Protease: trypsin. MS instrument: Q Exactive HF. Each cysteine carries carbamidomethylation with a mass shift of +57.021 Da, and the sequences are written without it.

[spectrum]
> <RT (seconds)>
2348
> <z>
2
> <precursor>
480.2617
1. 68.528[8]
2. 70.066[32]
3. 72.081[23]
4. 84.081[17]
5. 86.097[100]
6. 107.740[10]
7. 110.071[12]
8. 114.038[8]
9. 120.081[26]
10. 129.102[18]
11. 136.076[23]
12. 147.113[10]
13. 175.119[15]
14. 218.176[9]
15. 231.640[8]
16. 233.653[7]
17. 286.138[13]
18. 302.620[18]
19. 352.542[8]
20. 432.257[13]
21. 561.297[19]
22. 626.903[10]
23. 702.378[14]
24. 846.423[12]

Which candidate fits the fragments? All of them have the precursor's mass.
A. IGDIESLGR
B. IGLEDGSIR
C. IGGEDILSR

A.

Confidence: 99%
Assignments: 86.097 imm. L/I; 175.119 y1; 286.138 b3; 432.257 y4; 561.297 y5; 846.423 y8